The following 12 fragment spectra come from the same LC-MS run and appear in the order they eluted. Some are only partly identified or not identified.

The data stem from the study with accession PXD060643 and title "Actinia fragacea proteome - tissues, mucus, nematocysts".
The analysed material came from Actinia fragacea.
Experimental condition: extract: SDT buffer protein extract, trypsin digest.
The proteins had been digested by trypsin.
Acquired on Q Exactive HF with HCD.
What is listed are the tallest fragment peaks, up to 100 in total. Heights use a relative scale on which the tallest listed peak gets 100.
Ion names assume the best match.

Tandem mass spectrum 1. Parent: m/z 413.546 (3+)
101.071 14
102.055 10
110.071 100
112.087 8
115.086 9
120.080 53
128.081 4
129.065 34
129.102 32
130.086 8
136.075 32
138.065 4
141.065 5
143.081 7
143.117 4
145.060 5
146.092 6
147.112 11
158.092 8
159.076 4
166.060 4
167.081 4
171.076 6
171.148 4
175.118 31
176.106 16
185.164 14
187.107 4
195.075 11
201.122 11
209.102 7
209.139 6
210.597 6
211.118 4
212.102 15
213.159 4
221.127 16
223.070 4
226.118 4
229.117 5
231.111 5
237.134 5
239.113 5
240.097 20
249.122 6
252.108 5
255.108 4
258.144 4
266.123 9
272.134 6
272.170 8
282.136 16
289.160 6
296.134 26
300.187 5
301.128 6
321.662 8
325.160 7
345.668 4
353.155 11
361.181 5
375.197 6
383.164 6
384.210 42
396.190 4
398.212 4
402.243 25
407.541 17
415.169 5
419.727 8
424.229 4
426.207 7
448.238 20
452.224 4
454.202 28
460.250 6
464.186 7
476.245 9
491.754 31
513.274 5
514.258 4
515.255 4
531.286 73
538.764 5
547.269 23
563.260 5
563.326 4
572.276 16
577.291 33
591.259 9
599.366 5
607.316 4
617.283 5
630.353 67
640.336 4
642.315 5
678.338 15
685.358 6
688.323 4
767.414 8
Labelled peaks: 101.071 a1+; 102.055 imm E; 110.071 imm H; 112.087 imm R-NH3; 129.065 int(GA); 145.060 int(SG); 158.092 y1-NH3+; 175.118 y1+; 201.122 int(VE-CO); 209.102 int(AH); 209.139 int(HV-CO); 229.117 int(VE); 237.134 int(HV); 239.113 b2-H2O+; 240.097 b2-NH3+; 266.123 int(GAH); 272.134 y2-NH3+; 289.160 y2+; 296.134 b6-H2O++; 345.668 b7-H2O++; 353.155 int(SGAH); 383.164 b4-H2O+; 384.210 y6++; 402.243 y3+; 407.541 parent-H2O+++; 419.727 y7++; 448.238 y8++; 454.202 b5-H2O+; 491.754 y9++; 513.274 y4-H2O+; 514.258 y4-NH3+; 531.286 y4+; 547.269 y10-NH3++; 591.259 b6-H2O+; 630.353 y5+; 767.414 y6+
Best candidate: QQSGAHVELNR
Certainty: near certain, 99%
Alternative assignments: none
Calculated monoisotopic mass: 1237.6163 Da
Backbone bonds with an ion: 9 of 10
From protein: Far upstream element-binding protein 3-like isoform X1 (LOC116290080, A0A6P8H924)
Neutral mass: 1237.616 Da
Termini: one end was not made by the enzyme

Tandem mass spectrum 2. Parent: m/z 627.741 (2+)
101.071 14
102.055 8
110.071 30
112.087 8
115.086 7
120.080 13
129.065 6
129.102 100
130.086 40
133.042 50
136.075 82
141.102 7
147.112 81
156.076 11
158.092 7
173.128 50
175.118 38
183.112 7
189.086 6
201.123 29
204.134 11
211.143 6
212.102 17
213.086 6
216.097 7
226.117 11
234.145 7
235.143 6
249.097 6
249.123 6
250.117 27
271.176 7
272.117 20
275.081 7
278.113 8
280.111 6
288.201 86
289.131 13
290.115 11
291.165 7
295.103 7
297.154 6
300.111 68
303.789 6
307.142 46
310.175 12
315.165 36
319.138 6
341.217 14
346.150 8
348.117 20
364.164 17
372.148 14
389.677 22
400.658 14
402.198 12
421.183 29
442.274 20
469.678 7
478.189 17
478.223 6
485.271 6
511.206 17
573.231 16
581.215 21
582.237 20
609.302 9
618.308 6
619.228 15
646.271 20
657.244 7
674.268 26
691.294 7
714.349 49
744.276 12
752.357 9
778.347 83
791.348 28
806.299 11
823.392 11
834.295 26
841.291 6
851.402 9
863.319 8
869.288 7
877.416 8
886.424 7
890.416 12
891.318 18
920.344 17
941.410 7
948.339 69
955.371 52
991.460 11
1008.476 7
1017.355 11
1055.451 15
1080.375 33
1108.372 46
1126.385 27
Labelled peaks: 112.087 imm R-NH3; 129.102 y1-H2O+; 130.086 y1-NH3+; 133.042 imm C(cam); 136.075 imm Y; 147.112 y1+; 272.117 a2+; 275.081 int(C[Carbamidomethyl]GG); 289.131 y2-H2O+; 290.115 y2-NH3+; 300.111 b2+; 307.142 y2+; 346.150 y3-H2O+; 364.164 y3+; 421.183 y4+; 469.678 y8-NH3++; 478.189 y8++; 511.206 b4+; 581.215 y5+; 619.228 parent-NH3++; 646.271 a5+; 657.244 b5-NH3+; 674.268 b5+; 744.276 y6+; 806.299 a6+; 834.295 b6+; 841.291 y7-NH3+; 863.319 a7+; 891.318 b7+; 920.344 a8+; 948.339 b8+; 955.371 y8+; 1080.375 a9+; 1108.372 b9+
Best candidate: C[Pyro-carbamidomethyl]RPNYC[Carbamidomethyl]GGC[Carbamidomethyl]K
Certainty: likely, 75%
Alternative assignments: none
Neutral mass: 1253.467 Da

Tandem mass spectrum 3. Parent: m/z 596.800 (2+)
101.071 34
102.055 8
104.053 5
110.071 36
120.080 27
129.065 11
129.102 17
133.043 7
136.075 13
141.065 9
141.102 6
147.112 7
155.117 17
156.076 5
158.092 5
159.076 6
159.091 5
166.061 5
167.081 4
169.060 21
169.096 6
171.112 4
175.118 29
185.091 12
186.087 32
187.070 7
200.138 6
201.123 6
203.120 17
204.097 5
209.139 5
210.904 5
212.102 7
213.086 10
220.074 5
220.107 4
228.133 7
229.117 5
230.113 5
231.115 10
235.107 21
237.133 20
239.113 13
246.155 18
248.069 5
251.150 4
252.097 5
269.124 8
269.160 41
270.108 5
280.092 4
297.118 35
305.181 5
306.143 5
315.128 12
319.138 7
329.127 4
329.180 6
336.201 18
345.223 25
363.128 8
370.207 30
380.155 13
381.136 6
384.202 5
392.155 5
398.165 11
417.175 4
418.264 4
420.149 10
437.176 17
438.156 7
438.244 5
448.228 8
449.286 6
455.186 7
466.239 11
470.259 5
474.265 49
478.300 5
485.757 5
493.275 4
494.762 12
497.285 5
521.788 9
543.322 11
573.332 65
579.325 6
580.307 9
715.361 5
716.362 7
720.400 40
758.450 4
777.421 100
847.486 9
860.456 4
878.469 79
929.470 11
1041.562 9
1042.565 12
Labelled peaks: 101.071 imm Q; 102.055 a1+; 120.080 imm F; 158.092 y1-NH3+; 159.076 a2+; 169.060 b2-H2O+; 171.112 int(VA); 175.118 y1+; 186.087 int(GQ); 187.070 b2+; 201.123 int(VE-CO); 212.102 int(QT-H2O); 229.117 int(VE); 230.113 int(QT); 246.155 y2+; 297.118 b3-H2O+; 306.143 int(TGF); 315.128 b3+; 345.223 y3+; 398.165 b4-H2O+; 455.186 b5-H2O+; 474.265 y4+; 494.762 y9-H2O++; 573.332 y5+; 720.400 y6+; 777.421 y7+; 860.456 y8-H2O+; 878.469 y8+
Best candidate: EGQTGFVEVAR
Certainty: near certain, 99%
Alternative assignments: none
Calculated monoisotopic mass: 1191.5884 Da
Backbone bonds with an ion: 9 of 10
From protein: Ankyrin-3-like (LOC116290152, A0A6P8H994)
Neutral mass: 1191.585 Da
Termini: one end was not made by the enzyme

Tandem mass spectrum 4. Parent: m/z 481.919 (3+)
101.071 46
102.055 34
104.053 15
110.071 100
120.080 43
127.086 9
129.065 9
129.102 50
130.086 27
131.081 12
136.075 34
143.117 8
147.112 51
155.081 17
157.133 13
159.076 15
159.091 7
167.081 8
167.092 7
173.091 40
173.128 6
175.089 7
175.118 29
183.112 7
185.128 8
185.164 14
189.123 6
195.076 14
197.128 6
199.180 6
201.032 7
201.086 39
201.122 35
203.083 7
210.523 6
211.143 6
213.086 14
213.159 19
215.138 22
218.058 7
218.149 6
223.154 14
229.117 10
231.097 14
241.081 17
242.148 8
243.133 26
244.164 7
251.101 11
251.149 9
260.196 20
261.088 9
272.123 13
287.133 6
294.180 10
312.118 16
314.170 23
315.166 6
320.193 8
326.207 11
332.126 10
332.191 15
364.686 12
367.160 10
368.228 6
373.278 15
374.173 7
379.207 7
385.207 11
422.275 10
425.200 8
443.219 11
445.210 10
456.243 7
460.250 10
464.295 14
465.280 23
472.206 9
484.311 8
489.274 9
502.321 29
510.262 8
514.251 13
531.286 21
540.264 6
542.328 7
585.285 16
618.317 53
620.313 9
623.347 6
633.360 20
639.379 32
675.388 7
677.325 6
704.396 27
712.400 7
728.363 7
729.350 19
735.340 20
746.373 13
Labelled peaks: 101.071 imm Q; 102.055 imm E; 129.102 y1-H2O+; 130.086 y1-NH3+; 147.112 y1+; 173.091 a2+; 201.086 b2+; 201.122 y2-NH3+; 218.149 y2+; 272.123 int(EAA); 287.133 int(QSA); 314.170 b3+; 315.166 y3-NH3+; 332.191 y3+; 364.686 y7-H2O++; 385.207 int(LEAA); 425.200 b4-H2O+; 460.250 y4+; 514.251 b5+; 531.286 y5+; 585.285 b6+; 618.317 y6+; 728.363 y7-H2O+; 729.350 y7-NH3+; 746.373 y7+
Best candidate: AELEAALQSAQNAK
Certainty: near certain, 99%
Alternative assignments: none
Calculated monoisotopic mass: 1442.7365 Da
Backbone bonds with an ion: 11 of 13
From protein: Major antigen-like (LOC116302485, A0A6P8ILG1)
Neutral mass: 1442.735 Da
Termini: one end was not made by the enzyme

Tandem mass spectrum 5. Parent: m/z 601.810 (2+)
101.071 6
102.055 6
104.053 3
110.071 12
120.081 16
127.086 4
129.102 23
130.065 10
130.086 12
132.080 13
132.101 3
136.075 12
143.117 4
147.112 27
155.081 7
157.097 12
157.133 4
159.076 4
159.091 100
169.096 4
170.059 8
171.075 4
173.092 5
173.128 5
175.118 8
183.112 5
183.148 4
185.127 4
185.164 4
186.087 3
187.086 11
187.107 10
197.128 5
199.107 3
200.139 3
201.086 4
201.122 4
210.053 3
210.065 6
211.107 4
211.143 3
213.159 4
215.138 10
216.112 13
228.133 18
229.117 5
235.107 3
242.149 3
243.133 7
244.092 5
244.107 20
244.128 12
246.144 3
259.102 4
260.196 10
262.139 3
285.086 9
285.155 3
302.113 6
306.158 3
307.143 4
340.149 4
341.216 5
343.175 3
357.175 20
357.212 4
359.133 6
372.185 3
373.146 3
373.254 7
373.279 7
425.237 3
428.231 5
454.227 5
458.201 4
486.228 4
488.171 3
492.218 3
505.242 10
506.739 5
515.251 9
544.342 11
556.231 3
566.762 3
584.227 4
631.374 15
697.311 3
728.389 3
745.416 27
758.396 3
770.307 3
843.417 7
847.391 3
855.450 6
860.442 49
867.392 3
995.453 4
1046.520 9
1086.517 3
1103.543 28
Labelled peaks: 129.102 a2+; 130.086 y1-NH3+; 147.112 y1+; 157.097 b2+; 159.091 imm W; 200.139 int(NL-CO); 216.112 int(GW-CO); 228.133 int(NL); 244.107 int(GW); 259.102 int(NSG); 260.196 y2+; 285.155 int(GNL); 302.113 int(WD); 341.216 int(NLL); 343.175 b3+; 359.133 int(GWD); 372.185 int(SGNL); 373.146 int(NSGN); 373.279 y3+; 458.201 b4+; 515.251 y9-NH3++; 544.342 y5+; 631.374 y6+; 728.389 y7-NH3+; 745.416 y7+; 843.417 y8-NH3+; 860.442 y8+; 1046.520 y9+; 1086.517 y10-NH3+; 1103.543 y10+
Best candidate: VGWDNSGNLLK
Certainty: near certain, 99%
Alternative assignments: none
Calculated monoisotopic mass: 1201.6091 Da
Backbone bonds with an ion: 9 of 10
From protein: Uncharacterized protein LOC116297746 (LOC116297746, A0A6P8I265)
Neutral mass: 1201.605 Da
Termini: one end was not made by the enzyme

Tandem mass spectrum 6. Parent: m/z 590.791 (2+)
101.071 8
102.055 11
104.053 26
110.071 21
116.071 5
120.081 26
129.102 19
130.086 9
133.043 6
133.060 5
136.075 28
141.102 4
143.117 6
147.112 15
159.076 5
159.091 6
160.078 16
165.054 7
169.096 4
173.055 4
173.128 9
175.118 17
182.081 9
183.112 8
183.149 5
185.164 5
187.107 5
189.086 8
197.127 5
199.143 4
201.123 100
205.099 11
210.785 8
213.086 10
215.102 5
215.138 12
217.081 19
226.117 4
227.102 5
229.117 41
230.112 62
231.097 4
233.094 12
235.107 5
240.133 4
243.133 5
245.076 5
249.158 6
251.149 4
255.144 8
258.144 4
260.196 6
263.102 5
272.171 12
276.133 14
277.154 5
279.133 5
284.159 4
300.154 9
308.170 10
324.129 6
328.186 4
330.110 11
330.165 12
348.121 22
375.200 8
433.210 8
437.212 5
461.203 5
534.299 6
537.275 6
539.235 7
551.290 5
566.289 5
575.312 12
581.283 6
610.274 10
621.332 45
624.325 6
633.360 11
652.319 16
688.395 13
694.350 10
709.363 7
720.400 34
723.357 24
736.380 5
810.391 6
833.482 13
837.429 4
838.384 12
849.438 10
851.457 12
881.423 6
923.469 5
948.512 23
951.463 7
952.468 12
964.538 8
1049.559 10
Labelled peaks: 110.071 imm H; 133.043 imm C(cam); 133.060 y1+; 201.123 a2+; 213.086 y2-NH3+; 229.117 b2+; 230.112 y2+; 300.154 b3+; 308.170 int(IHG); 537.275 y5+; 810.391 y7+; 838.384 b8+; 881.423 y8+; 923.469 a9+; 951.463 b9+; 952.468 y9+
Best candidate: DLAAC[Carbamidomethyl]IHGLPN
Certainty: near certain, 99%
Alternative assignments: none
Calculated monoisotopic mass: 1179.5706 Da
Backbone bonds with an ion: 7 of 10
From protein: Isocitrate dehydrogenase [NADP] (LOC116303639, A0A6P8IQ88)
Neutral mass: 1179.567 Da
Termini: one end was not made by the enzyme

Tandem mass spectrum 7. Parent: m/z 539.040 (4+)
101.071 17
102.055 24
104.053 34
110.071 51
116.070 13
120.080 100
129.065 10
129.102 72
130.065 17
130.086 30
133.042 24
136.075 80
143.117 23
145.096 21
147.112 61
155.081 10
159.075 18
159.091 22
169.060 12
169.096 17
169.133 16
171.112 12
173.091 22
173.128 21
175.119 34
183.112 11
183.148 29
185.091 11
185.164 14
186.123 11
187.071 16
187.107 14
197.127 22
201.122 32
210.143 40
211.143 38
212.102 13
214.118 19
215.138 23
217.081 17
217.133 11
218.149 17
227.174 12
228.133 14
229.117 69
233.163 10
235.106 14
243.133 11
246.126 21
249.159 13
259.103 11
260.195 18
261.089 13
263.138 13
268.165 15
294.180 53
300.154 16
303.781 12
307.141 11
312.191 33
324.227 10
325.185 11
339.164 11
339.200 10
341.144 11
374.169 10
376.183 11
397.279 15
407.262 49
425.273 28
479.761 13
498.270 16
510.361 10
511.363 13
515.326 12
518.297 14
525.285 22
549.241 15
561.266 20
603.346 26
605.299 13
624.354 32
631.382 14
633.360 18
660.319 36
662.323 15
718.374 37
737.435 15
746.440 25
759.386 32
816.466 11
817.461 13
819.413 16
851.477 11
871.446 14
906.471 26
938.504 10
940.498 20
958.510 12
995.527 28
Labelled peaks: 110.071 imm H; 173.091 b3++; 175.119 y1+; 498.270 y9++; 525.285 y4+; 624.354 y5+; 660.319 b6+; 737.435 y6+; 759.386 b7+; 851.477 y7+; 938.504 y8+; 995.527 y9+
Best candidate: KTDSIDVLDAVGSNIVVNHR at M+1
Certainty: very likely, 90%
Alternative assignments: none
Calculated monoisotopic mass: 2151.1284 Da
Backbone bonds with an ion: 10 of 19
From protein: NADH-ubiquinone oxidoreductase 75 kDa subunit, mitochondrial (LOC116299210, A0A6P8I6V2)
Neutral mass: 2152.131 Da (M+1 peak)

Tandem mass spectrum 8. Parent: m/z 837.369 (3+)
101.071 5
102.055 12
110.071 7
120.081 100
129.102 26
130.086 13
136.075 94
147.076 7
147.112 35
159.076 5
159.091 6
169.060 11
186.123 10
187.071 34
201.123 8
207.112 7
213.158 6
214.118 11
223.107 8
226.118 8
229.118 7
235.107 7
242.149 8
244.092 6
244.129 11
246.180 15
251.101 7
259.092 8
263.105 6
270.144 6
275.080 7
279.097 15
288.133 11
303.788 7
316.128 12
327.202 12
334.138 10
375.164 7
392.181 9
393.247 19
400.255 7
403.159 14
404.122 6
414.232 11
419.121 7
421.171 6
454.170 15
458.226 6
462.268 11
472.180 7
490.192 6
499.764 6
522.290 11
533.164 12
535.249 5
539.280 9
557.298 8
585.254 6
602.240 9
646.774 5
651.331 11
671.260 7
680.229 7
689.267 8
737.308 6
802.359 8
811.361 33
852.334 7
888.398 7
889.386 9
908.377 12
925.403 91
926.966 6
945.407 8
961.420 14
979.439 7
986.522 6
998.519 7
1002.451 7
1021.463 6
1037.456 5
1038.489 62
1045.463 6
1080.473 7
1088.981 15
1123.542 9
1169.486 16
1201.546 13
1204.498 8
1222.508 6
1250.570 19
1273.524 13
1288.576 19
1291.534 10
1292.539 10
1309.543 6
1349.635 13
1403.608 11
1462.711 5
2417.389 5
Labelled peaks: none
Best candidate: none found
Neutral mass: 2509.085 Da

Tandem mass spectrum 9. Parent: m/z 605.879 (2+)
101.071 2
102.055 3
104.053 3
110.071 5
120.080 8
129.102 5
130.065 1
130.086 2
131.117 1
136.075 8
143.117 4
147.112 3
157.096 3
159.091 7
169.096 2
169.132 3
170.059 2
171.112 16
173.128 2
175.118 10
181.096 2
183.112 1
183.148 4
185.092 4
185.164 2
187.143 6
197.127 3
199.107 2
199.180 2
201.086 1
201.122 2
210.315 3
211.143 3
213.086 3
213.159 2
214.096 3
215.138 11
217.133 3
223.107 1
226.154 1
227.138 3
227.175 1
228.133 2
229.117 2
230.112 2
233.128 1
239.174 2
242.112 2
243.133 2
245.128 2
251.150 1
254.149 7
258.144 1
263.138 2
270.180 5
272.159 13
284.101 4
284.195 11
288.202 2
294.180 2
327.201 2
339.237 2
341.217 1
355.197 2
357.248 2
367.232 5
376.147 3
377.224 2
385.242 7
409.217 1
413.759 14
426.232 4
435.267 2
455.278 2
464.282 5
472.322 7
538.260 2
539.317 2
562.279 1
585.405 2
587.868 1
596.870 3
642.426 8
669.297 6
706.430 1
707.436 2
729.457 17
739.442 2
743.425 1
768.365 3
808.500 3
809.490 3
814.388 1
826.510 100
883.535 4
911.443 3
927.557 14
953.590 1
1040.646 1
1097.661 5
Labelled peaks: 143.117 a2+; 157.096 int(PS-CO); 171.112 b2+; 175.118 y1+; 181.096 int(TP-H2O); 185.092 int(PS); 187.143 int(LT-CO); 197.127 int(LT-H2O); 199.107 int(TP); 199.180 int(II-CO); 215.138 int(LT); 227.175 int(II); 242.112 int(PSG); 254.149 int(GLT-H2O); 258.144 int(SGI); 272.159 int(GLT); 284.195 b3+; 288.202 y2+; 355.197 int(PSGI); 357.248 a4+; 367.232 b4-H2O+; 385.242 b4+; 413.759 y8++; 426.232 int(PSGIA); 455.278 y9-H2O++; 464.282 y9++; 472.322 y4+; 539.317 int(PSGIAI); 585.405 y5+; 596.870 parent-H2O++; 642.426 y6+; 729.457 y7+; 808.500 y8-H2O+; 809.490 y8-NH3+; 826.510 y8+; 927.557 y9+; 1040.646 y10+; 1097.661 y11+
Best candidate: LGLTPSGIAIIR
Certainty: near certain, 99%
Alternative assignments: none
Calculated monoisotopic mass: 1209.7445 Da
Backbone bonds with an ion: 10 of 11
From protein: FERM domain-containing protein 5-like (LOC116294208, A0A6P8HMN5)
Neutral mass: 1209.743 Da
Termini: one end was not made by the enzyme

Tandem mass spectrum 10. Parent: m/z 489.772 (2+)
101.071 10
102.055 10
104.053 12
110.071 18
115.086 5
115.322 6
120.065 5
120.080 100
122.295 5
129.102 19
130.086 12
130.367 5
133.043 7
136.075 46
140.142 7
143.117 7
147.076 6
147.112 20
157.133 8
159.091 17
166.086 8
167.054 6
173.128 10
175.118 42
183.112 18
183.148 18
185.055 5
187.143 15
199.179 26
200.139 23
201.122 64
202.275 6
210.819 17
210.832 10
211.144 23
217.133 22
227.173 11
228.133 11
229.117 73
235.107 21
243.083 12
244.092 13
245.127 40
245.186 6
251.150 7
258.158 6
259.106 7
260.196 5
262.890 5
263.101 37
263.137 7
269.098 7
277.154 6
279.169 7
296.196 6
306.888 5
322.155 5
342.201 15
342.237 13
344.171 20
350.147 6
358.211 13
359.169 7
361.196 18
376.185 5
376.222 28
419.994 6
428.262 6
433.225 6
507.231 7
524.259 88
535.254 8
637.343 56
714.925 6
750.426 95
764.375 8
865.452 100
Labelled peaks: 136.075 imm Y; 159.091 imm W; 175.118 y1+; 199.179 int(LI-CO); 201.122 a2+; 227.173 int(LI); 229.117 b2+; 277.154 int(IY); 322.155 int(YW-CO); 342.201 b3+; 344.171 y2-NH3+; 350.147 int(YW); 361.196 y2+; 507.231 y3-NH3+; 524.259 y3+; 637.343 y4+; 750.426 y5+; 865.452 y6+
Best candidate: IDLIYWR
Certainty: near certain, 99%
Alternative assignments: none
Calculated monoisotopic mass: 977.5335 Da
Backbone bonds with an ion: 6 of 6
From protein: Reticulon-like protein (LOC116292711, A0A6P8HLT4)
Neutral mass: 977.529 Da
Termini: one end was not made by the enzyme

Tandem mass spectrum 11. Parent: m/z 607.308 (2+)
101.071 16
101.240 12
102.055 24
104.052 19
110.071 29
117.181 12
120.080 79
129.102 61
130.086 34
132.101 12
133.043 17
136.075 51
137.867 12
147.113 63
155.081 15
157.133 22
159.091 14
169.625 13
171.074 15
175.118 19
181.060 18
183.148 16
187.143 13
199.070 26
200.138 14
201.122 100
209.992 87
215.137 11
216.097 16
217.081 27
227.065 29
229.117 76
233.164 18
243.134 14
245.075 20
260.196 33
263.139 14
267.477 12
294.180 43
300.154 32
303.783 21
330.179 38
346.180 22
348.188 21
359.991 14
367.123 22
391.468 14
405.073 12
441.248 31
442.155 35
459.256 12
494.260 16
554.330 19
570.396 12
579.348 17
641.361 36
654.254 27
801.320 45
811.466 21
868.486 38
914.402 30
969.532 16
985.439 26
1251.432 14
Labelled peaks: 102.055 a1+; 120.080 imm F; 129.102 y1-H2O+; 130.086 y1-NH3+; 147.113 y1+; 216.097 int(TGG); 217.081 a2+; 227.065 b2-H2O+; 245.075 b2+; 294.180 y2+; 330.179 int(SLF-H2O); 348.188 int(SLF); 441.248 y3+; 442.155 b5-H2O+; 554.330 y4+; 641.361 y5+; 811.466 y7+; 868.486 y8+; 969.532 y9+
Best candidate: EDTGGLSLFFK
Certainty: near certain, 99%
Alternative assignments: none
Calculated monoisotopic mass: 1212.6027 Da
Backbone bonds with an ion: 8 of 10
From protein: Hemicentin-1-like (LOC116296164, A0A6P8I5H0)
Neutral mass: 1212.601 Da
Termini: one end was not made by the enzyme

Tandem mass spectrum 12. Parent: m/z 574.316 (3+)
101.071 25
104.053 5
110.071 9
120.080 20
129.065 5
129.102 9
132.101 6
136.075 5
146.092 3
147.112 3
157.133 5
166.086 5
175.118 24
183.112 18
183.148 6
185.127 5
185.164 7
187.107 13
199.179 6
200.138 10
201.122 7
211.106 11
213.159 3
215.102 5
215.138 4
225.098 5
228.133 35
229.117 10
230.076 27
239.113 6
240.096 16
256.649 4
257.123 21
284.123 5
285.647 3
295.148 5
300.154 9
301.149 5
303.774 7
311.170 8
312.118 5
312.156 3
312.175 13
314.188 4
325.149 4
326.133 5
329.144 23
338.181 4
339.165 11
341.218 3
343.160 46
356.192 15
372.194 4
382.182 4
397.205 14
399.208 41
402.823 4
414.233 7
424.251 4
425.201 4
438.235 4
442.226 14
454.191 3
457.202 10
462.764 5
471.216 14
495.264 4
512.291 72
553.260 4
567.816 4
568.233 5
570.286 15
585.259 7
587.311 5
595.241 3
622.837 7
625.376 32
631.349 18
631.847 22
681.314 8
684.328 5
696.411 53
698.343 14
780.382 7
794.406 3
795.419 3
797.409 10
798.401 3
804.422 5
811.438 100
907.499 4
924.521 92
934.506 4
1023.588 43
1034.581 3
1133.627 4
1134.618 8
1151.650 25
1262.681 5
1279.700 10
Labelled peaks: none
Best candidate: not identified
Neutral mass: 1719.926 Da